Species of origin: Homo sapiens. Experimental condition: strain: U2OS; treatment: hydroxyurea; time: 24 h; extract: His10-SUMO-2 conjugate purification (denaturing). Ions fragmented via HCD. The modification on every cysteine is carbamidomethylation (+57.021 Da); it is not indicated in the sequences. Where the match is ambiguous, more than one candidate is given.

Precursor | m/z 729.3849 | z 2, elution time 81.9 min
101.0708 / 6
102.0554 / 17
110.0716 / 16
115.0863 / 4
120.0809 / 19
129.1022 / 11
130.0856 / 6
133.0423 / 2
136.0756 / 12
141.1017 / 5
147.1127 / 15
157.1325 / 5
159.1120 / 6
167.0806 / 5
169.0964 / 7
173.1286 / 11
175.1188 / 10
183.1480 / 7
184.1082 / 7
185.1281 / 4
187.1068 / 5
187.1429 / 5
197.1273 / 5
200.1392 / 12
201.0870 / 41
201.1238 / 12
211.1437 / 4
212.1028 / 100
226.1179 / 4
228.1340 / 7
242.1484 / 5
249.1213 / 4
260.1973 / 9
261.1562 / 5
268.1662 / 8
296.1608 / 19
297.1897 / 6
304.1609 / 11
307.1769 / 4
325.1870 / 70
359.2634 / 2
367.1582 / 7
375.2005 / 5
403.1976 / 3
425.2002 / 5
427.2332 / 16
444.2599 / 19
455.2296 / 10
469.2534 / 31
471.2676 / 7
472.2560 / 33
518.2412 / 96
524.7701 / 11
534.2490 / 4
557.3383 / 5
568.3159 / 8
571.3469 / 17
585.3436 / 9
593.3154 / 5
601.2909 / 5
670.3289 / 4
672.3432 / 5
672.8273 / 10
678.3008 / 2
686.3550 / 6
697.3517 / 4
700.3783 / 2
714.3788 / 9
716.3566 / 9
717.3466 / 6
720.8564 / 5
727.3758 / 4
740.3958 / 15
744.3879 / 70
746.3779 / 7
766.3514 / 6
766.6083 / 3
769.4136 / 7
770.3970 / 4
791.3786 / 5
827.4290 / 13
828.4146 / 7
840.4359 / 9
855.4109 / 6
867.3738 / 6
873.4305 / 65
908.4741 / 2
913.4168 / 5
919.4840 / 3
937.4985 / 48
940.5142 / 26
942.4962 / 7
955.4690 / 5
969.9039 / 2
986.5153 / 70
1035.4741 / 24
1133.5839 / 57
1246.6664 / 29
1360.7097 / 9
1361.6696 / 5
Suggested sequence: PNIFIQ(deam)PITEER
Conf.: 0.99
Other possibilities: -
Modifications: deamidation on Q6
Elemental formula: C66H104N16O21
Precursor mass error: -0.6 ppm
Protein match: Chromodomain-helicase-DNA-binding protein 9 (CHD9, Q3L8U1)
Order taken from the database: P7-I8, T9-E10
Peak labels:
  175.1188 y1 +R
  304.1609 y2 +E
  534.2490 y4 +TE
  744.3879 y6 +PI
  873.4305 y7 +Q(deam)
  986.5153 y8 +I
  1133.5839 y9 +F
  1246.6664 y10 +I
  1360.7097 y11 +N
  212.1028 b2 +PN
  325.1870 b3 +I
  472.2560 b4 +F
  585.3436 b5 +I
  714.3788 b6 +Q(deam)
  672.3432 y11-NH3(2+)
  307.1769 b3-H2O
  455.2296 b4-NH3
  568.3159 b5-NH3
  697.3517 b6-NH3
  184.1082 a2
  297.1897 a3
  444.2599 a4
  183.1480 int. PI-CO
  200.1392 int. NI-CO
  211.1437 int. PI
  228.1340 int. NI
  375.2005 int. NIF
  102.0554 Imm-E
  120.0809 Imm-F